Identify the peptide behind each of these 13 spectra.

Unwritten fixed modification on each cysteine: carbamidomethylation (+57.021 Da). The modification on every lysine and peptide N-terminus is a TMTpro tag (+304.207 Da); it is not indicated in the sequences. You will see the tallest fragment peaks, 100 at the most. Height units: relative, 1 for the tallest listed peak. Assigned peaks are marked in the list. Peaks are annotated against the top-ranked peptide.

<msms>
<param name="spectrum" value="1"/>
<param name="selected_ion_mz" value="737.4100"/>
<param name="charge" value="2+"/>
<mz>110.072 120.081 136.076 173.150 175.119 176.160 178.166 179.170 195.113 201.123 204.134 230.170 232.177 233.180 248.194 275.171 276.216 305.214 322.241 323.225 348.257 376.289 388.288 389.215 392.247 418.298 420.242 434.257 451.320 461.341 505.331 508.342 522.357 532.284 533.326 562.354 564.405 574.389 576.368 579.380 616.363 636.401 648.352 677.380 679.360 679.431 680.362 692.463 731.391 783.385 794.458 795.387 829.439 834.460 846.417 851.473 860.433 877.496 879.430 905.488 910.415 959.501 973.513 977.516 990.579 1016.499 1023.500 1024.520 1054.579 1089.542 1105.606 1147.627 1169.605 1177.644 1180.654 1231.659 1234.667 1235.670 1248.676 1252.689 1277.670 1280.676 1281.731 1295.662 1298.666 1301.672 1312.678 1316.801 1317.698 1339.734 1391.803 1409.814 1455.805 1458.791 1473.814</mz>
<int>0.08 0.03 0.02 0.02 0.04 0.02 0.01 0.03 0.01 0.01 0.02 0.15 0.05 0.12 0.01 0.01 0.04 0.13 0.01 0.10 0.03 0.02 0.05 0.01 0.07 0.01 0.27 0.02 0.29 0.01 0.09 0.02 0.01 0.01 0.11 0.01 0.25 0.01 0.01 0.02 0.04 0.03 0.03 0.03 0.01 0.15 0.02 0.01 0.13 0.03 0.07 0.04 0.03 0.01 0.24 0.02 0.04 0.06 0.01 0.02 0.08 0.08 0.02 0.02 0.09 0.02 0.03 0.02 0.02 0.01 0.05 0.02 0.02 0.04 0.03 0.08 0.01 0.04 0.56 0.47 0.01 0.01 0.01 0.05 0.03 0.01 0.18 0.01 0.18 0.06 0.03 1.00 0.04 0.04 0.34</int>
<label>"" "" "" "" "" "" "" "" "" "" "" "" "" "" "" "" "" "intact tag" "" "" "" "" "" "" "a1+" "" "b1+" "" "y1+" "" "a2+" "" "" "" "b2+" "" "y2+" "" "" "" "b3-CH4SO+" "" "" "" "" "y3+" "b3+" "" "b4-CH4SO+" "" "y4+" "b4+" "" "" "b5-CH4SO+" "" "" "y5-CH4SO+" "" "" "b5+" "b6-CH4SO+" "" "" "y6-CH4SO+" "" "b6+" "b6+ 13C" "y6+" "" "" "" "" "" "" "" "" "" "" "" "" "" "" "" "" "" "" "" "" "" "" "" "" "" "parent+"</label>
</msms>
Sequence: DLM[Oxidation]DDLK
Probability: 99%

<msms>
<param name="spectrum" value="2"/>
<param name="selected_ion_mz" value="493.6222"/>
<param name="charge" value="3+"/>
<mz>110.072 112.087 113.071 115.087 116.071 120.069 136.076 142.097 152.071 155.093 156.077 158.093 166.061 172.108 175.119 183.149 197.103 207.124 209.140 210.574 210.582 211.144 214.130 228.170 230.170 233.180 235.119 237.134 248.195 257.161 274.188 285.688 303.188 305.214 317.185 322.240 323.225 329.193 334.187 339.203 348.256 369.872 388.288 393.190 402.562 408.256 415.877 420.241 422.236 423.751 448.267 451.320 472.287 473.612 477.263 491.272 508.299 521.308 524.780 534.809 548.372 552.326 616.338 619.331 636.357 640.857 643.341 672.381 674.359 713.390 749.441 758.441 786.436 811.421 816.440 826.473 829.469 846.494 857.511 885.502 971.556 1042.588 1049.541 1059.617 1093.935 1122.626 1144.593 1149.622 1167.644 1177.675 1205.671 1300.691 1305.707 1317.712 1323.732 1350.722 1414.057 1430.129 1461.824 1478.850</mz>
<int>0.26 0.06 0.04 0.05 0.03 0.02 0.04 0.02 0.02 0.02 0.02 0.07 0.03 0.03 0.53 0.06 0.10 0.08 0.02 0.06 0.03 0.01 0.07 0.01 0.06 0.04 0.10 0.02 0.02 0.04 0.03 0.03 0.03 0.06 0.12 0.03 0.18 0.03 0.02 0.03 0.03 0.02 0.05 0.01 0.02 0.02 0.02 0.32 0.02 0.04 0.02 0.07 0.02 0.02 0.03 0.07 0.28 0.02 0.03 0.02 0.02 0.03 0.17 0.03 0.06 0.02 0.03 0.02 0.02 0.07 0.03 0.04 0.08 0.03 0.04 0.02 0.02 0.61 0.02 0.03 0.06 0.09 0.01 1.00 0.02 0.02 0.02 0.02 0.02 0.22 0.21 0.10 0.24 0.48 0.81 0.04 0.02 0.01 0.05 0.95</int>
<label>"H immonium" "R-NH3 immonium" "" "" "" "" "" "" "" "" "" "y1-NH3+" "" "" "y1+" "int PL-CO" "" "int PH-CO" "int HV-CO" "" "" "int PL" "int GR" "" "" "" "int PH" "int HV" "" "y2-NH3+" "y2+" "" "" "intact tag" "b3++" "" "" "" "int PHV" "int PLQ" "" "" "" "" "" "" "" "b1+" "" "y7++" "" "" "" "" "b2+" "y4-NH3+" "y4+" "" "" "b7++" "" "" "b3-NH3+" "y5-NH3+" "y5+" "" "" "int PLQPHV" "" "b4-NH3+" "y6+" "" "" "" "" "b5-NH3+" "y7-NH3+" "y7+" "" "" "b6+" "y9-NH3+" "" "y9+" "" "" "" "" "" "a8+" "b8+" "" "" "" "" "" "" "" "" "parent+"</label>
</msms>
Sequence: DGRPLQPHVR
Probability: 99%

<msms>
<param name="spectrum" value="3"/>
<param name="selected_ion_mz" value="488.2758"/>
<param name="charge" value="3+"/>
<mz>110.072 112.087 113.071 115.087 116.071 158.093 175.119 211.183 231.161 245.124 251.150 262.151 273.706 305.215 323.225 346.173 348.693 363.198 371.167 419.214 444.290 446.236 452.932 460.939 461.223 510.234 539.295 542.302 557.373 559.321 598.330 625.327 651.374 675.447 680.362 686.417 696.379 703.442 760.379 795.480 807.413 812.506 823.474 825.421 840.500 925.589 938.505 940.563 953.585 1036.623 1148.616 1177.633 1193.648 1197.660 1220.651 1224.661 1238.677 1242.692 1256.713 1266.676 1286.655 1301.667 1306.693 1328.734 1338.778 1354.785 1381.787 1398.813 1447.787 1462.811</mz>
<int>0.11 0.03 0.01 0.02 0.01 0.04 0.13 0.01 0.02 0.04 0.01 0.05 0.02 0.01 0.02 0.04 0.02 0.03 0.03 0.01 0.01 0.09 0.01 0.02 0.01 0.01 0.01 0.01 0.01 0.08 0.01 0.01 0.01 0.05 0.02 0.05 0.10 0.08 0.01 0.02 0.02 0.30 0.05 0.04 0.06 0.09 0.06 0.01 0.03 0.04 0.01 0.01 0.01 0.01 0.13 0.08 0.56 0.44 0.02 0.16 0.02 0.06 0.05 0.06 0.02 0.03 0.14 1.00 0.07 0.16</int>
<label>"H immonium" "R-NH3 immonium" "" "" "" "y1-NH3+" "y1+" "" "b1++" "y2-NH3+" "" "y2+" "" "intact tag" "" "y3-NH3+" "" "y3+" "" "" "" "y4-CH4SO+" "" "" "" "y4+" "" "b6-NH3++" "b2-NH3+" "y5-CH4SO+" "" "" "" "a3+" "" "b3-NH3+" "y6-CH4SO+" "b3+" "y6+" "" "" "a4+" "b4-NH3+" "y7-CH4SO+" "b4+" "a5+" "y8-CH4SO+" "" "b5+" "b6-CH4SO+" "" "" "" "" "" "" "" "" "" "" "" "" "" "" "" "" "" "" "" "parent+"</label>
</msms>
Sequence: RIEHLM[Oxidation]TSR
Probability: 99%

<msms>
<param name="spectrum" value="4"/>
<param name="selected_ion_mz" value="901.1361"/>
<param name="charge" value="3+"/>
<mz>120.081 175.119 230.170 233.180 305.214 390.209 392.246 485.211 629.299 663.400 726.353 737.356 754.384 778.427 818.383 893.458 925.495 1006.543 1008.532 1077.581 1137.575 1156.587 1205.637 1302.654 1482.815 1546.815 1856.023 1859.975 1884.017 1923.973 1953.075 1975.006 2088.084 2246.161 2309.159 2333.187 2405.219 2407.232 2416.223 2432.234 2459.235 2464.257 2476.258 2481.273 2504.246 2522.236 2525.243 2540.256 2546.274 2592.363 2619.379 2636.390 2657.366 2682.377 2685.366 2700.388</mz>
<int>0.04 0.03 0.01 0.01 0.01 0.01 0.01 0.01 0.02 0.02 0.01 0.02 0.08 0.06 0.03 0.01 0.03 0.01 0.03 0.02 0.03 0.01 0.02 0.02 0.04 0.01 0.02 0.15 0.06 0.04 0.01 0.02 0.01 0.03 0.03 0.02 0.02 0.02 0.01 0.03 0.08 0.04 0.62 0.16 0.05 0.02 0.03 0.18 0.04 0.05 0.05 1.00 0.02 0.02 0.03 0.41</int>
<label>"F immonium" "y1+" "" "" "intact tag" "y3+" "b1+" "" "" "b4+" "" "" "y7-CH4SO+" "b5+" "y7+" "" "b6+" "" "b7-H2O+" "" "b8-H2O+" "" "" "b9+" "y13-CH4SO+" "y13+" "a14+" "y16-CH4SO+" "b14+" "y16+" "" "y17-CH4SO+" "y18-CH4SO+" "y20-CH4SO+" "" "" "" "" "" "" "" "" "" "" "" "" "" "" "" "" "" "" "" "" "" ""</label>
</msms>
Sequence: SGTLDFTEFLQALRPPM[Oxidation]SNTR
Probability: 90%

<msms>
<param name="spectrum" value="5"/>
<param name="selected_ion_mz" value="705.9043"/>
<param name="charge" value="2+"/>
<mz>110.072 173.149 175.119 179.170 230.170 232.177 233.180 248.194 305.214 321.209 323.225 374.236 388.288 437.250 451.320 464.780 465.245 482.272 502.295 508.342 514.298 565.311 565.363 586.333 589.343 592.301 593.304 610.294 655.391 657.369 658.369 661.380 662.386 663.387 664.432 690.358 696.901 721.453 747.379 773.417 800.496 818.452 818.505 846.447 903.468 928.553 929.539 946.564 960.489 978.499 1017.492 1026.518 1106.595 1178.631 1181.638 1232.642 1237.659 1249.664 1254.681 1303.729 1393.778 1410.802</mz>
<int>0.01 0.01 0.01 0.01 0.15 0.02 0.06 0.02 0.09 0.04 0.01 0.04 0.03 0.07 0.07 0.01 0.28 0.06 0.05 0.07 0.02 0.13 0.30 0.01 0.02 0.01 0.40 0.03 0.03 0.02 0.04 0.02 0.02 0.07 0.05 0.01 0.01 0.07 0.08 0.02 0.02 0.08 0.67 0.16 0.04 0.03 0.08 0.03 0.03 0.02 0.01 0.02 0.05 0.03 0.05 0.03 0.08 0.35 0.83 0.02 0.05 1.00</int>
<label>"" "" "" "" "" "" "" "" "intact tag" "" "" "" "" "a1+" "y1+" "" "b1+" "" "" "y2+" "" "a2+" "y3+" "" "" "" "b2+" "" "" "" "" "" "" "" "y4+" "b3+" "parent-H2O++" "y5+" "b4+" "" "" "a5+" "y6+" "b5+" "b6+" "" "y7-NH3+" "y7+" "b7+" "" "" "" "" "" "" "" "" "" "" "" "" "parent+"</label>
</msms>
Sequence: CQPGVGGK
Probability: 99%

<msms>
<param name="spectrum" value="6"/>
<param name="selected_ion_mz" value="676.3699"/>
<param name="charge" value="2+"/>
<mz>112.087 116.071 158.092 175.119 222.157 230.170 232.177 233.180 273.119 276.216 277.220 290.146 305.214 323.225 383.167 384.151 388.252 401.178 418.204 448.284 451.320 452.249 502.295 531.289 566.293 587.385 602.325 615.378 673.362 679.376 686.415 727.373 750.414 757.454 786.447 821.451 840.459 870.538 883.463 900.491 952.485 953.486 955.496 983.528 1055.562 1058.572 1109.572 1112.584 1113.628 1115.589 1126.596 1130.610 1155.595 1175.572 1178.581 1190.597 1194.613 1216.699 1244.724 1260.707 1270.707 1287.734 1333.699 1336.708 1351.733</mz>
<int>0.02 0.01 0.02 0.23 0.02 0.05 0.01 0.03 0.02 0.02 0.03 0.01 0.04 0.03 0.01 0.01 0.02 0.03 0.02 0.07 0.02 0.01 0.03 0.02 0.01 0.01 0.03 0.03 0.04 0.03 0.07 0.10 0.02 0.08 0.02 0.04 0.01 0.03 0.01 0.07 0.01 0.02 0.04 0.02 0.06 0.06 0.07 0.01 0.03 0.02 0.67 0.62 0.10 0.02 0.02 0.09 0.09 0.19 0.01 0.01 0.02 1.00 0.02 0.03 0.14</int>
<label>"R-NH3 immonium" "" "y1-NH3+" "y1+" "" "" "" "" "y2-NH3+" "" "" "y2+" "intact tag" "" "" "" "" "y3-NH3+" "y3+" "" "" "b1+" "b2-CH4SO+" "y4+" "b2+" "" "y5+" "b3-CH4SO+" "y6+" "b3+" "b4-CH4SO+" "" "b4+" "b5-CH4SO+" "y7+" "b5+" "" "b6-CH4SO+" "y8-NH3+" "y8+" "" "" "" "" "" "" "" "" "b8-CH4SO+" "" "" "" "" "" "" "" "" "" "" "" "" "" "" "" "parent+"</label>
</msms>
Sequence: M[Oxidation]NLAAIQDR
Probability: 90%

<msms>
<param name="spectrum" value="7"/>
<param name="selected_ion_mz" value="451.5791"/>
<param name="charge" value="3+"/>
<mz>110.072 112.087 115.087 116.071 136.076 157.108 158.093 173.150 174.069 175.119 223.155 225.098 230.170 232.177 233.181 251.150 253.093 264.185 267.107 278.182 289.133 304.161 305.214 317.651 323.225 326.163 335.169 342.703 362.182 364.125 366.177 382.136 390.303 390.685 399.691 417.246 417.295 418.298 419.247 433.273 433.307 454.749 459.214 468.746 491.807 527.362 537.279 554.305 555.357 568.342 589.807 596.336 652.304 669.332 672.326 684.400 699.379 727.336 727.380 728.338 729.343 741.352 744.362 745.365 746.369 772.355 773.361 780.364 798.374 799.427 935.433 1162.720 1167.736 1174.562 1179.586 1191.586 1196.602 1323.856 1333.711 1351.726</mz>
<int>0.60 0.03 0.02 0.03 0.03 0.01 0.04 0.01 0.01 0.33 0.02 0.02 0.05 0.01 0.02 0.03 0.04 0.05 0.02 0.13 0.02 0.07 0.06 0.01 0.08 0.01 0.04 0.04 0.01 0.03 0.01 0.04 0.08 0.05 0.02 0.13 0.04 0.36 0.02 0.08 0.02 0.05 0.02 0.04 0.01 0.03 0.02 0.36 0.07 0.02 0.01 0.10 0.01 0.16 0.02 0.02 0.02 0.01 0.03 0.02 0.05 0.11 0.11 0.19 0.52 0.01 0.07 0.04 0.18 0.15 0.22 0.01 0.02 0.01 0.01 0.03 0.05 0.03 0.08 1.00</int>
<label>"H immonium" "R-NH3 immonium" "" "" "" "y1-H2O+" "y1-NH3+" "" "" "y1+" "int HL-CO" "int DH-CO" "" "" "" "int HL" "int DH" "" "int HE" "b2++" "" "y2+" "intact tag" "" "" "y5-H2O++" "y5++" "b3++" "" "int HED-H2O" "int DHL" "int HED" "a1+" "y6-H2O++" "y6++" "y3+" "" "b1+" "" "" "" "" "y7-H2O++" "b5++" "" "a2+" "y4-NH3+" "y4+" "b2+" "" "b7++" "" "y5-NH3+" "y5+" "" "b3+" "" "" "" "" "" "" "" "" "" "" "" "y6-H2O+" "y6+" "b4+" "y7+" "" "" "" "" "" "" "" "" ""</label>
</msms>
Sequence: LHEDHLER
Probability: 99%

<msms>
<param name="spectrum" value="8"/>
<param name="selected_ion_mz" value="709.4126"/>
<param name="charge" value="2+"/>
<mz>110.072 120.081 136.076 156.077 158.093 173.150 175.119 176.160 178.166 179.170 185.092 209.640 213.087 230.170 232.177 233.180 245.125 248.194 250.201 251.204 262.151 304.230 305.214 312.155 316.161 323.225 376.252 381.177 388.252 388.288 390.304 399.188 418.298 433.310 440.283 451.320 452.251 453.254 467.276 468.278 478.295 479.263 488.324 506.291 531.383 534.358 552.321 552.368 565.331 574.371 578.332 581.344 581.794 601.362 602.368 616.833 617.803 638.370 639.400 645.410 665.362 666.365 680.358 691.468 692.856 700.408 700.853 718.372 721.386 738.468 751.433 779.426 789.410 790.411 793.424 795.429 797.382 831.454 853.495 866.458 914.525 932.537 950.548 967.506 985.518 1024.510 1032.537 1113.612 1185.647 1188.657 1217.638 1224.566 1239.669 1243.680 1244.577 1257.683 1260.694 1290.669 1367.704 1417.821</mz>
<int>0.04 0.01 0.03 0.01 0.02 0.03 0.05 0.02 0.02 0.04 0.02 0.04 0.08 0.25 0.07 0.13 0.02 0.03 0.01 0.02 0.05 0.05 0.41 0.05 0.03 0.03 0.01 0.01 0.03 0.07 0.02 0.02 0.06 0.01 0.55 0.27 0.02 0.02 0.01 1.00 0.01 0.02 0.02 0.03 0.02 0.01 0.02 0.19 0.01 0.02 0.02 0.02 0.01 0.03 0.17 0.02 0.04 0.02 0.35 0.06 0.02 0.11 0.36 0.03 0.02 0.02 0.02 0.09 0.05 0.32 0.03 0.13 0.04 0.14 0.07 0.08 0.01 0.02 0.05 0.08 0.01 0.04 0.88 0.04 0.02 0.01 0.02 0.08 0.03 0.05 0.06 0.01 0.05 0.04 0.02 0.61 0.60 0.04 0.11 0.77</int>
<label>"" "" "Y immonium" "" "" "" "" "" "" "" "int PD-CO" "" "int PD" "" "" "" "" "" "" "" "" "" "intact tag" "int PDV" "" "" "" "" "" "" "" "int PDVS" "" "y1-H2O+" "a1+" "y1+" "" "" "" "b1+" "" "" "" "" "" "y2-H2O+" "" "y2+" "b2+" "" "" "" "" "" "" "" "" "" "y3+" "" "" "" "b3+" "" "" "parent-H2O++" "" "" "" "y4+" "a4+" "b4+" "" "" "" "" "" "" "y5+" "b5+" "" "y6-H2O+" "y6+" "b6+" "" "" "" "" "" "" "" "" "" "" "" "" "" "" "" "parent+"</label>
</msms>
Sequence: YPDVSTK
Probability: 99%

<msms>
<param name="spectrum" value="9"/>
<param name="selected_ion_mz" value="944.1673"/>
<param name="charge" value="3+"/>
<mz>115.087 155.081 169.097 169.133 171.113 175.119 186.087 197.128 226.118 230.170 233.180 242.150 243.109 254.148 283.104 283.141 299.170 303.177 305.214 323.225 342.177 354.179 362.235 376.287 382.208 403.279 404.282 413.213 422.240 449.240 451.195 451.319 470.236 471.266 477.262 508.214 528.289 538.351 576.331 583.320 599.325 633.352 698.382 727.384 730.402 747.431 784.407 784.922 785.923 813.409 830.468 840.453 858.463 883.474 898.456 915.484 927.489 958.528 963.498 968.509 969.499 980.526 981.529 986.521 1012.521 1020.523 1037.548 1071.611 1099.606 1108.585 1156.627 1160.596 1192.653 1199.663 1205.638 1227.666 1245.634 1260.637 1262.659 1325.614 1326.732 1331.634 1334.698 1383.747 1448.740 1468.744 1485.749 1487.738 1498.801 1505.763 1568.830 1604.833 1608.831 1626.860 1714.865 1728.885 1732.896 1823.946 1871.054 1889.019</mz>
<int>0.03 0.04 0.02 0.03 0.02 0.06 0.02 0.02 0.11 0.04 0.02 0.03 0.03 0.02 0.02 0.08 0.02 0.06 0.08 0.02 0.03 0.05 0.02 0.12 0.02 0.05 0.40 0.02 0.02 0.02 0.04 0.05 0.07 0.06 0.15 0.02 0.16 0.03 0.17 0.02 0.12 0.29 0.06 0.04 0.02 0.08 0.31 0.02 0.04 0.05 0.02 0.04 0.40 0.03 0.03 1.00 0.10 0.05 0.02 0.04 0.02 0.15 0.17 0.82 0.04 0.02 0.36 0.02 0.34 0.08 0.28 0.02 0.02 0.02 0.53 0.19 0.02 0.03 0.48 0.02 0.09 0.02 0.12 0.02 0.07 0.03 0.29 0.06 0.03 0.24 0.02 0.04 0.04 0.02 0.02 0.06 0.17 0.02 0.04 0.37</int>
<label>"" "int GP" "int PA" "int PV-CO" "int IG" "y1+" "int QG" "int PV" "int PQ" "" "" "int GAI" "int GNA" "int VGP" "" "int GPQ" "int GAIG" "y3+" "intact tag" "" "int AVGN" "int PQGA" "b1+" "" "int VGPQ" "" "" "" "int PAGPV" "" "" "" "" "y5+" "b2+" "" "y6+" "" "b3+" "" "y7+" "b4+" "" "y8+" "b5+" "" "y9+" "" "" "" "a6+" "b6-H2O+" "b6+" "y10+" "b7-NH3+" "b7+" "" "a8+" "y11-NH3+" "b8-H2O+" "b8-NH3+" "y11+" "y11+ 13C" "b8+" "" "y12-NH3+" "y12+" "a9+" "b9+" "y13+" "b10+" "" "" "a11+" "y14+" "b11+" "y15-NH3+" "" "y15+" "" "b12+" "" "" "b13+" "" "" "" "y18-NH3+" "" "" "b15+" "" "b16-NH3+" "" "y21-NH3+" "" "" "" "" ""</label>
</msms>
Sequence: GDVGPQGAIGAVGNAGPAGPVGQAGPAGAR
Probability: 99%

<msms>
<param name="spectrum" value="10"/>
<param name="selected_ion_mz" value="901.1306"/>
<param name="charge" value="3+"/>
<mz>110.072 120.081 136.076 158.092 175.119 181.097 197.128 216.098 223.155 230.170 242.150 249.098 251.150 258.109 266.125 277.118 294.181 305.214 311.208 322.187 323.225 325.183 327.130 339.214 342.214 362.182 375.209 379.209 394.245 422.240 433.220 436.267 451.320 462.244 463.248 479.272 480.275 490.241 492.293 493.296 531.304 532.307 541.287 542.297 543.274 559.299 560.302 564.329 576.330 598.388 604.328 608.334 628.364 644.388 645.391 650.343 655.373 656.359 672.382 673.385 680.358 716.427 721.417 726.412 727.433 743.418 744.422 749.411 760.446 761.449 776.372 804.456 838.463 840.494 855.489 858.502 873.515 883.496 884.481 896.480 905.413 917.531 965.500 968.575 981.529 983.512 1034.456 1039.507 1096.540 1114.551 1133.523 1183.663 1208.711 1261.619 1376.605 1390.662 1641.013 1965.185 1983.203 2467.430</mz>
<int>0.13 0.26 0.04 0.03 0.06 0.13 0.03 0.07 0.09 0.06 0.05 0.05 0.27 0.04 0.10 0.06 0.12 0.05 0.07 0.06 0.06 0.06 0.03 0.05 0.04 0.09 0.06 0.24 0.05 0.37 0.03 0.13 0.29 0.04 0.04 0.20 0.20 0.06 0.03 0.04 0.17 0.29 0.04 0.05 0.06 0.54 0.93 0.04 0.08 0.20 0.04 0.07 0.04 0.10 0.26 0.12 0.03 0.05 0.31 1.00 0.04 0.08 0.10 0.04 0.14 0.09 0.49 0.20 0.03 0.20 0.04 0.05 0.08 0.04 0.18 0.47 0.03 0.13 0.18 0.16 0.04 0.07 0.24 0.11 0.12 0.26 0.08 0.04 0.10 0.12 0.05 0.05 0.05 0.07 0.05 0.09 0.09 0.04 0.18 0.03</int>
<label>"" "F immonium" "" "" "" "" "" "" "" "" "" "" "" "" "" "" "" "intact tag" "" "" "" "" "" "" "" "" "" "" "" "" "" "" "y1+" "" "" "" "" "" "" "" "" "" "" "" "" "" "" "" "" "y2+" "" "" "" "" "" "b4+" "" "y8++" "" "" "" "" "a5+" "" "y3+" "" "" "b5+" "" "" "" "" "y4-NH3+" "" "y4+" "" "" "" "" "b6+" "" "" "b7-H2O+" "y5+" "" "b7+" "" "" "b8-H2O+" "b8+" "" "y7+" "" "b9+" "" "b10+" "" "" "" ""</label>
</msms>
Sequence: GSSNVFSMFEQSQIQEFK
Probability: 99%

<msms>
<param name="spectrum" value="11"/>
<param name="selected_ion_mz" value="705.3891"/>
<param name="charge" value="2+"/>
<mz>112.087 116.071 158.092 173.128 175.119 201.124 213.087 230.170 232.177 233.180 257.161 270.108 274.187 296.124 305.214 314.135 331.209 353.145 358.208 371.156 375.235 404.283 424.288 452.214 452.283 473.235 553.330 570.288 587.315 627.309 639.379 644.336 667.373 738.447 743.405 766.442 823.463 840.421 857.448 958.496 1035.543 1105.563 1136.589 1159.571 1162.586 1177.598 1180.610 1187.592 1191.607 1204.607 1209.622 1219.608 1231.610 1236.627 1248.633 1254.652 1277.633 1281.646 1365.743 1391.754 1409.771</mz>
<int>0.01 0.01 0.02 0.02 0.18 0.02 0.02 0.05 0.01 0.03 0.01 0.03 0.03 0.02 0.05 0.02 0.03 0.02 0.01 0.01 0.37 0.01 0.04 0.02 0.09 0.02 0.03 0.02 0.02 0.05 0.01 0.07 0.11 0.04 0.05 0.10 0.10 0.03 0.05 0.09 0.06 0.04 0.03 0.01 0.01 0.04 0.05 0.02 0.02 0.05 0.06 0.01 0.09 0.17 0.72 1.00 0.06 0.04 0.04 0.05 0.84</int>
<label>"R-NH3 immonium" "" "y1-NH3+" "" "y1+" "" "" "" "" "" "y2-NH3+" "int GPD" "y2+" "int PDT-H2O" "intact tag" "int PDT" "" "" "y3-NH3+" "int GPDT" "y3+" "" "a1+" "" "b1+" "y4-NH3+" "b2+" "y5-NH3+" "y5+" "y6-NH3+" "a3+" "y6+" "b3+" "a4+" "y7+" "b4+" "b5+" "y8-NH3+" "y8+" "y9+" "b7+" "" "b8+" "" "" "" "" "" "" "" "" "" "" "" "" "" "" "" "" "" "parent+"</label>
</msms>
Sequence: FTNVGPDTVR
Probability: 99%

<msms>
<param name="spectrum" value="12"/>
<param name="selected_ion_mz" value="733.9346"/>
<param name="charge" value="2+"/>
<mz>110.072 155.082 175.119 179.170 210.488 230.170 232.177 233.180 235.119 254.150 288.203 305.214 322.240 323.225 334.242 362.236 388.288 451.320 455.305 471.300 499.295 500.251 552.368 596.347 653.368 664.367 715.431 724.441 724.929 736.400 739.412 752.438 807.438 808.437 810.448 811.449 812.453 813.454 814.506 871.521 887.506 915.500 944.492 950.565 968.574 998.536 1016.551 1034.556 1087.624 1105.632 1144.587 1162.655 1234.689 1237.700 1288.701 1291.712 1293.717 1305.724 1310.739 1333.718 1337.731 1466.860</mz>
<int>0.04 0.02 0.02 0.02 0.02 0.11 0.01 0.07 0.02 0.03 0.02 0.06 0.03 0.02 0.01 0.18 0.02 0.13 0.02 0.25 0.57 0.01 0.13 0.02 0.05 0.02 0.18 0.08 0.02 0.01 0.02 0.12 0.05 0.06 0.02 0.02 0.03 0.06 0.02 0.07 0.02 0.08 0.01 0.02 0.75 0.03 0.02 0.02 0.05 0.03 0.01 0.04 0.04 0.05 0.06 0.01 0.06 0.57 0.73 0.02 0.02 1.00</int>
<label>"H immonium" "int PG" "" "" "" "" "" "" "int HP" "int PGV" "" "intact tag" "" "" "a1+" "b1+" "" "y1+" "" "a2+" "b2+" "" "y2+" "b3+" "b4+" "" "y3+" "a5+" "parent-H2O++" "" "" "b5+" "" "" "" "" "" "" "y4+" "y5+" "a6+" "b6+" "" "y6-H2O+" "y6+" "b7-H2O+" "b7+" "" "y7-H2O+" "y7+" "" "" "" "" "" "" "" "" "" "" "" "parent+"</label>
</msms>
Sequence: GHPGVYTK
Probability: 99%

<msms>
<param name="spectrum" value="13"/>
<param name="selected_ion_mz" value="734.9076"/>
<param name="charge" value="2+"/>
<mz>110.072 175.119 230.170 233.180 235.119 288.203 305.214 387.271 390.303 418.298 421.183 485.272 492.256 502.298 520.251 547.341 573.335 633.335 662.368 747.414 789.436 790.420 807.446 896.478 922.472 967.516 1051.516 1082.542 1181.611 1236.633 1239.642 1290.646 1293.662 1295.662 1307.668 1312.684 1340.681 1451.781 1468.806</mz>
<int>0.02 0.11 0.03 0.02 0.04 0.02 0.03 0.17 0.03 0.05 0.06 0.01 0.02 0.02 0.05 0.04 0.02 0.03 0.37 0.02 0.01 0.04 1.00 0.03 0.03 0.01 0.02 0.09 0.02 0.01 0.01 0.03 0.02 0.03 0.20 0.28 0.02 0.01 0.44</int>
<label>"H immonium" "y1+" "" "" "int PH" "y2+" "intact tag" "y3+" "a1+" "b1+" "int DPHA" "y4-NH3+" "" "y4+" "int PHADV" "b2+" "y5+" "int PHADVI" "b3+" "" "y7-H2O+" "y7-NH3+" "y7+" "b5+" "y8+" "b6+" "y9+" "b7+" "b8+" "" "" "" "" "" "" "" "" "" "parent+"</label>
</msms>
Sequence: LEDPHADVIR
Probability: 99%

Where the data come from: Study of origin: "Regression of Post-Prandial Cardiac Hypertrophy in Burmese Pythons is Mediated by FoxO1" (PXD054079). This one is from Python bivittatus. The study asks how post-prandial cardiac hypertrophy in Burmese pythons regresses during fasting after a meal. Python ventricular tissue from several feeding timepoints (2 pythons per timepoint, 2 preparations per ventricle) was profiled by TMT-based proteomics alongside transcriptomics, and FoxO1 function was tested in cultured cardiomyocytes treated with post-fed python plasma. Proteolytic enzyme: trypsin. The instrument was Q Exactive HF-X. The software merged each recognised isotope cluster into one peak at charge 1.